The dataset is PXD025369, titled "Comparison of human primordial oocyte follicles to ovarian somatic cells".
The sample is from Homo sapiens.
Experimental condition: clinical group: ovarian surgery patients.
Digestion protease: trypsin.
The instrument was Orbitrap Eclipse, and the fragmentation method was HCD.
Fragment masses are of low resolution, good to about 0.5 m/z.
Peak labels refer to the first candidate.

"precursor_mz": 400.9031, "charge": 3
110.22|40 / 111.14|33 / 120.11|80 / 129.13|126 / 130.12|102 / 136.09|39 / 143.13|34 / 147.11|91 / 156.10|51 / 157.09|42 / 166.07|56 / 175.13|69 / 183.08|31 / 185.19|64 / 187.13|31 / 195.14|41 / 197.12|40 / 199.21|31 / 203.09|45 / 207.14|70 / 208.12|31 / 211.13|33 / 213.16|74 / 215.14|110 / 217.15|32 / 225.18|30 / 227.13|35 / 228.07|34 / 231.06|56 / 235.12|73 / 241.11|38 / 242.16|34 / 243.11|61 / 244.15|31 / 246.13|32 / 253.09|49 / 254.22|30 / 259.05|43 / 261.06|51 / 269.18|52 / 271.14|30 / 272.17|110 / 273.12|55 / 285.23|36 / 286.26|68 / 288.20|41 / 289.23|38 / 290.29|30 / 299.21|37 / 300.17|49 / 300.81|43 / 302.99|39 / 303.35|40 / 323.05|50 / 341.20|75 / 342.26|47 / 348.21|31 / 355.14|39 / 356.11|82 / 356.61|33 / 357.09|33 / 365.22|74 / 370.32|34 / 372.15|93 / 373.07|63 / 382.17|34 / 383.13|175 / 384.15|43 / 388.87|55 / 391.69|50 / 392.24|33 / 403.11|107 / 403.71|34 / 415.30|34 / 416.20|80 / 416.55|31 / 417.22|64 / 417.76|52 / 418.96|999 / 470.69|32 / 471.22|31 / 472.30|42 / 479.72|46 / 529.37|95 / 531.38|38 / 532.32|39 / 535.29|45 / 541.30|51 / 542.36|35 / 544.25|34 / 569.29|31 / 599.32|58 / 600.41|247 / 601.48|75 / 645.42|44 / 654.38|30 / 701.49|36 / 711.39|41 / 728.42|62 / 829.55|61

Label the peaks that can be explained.
y1-H2O = 129.13, y1 = 147.11, a2 = 215.14, b2 = 243.11, b3 = 372.15, y3 = 416.20, y4 = 529.37, y5 = 600.41, y5 isotope = 601.48, y6 = 728.42, y7 = 829.55

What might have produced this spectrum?
1) LEETQALLRK: 0.90

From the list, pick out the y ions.
y1, y3, y4, y5, y6 and y7.

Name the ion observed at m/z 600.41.
At m/z 600.41 the ion is y5, which denotes the last 5 residues (ALLRK), charge 1+.